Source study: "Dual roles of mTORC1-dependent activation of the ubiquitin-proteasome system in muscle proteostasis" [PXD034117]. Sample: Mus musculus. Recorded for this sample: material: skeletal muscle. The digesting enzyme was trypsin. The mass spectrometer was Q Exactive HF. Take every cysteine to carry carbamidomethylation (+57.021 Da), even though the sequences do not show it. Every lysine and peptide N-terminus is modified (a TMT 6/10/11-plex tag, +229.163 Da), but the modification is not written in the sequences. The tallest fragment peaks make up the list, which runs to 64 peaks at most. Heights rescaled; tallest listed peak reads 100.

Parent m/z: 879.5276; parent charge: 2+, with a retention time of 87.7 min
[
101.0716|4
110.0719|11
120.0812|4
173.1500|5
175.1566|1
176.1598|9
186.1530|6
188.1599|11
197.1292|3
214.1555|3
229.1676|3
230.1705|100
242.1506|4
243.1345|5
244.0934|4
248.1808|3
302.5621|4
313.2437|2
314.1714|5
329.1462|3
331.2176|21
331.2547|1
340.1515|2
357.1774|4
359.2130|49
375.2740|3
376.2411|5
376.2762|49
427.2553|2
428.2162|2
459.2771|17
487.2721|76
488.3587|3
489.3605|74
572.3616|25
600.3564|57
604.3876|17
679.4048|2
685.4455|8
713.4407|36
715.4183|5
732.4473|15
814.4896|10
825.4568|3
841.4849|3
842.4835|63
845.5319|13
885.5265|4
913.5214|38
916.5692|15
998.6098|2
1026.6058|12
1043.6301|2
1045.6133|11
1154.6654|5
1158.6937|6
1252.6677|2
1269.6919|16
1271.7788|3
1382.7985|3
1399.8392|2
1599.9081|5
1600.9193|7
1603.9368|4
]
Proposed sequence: EQLLEALQDLK
Match confidence: almost certain
Next best: -
Mods: only the fixed ones; Theoretical neutral mass: 1757.0340 Da; Cleavages seen: 10 of 10; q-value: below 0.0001; Protein: U8 snoRNA-decapping enzyme (Nudt16, Q6P3D0); Location: 169-179; Species: Mus musculus; Measured neutral mass: 1757.041 Da; Order taken from the database: none
Peak labels: intact tag at 230.1705; b2 at 487.2721; y2 at 489.3605; b5 at 842.4835; b3 at 600.3564; b1 at 359.2130; y1 at 376.2762; b6 at 913.5214; b4 at 713.4407; a3 at 572.3616; a1 at 331.2176; a2 at 459.2771; y3 at 604.3876; b9 at 1269.6919; y6 at 916.5692; y4 at 732.4473; y5 at 845.5319; b7 at 1026.6058; y7 at 1045.6133; a5 at 814.4896; a4 at 685.4455; y8 at 1158.6937; int LEA at 314.1714; y4-NH3 at 715.4183; int LE at 243.1345; b8 at 1154.6654; int QL at 242.1506; imm(Q) at 101.0716; a6 at 885.5265; int LQD at 357.1774; int QD at 244.0934; y9 at 1271.7788; int QL-CO at 214.1555; b5-NH3 at 825.4568; b9-NH3 at 1252.6677; a7 at 998.6098; int LLEA at 427.2553; int ALQD at 428.2162; y10 at 1399.8392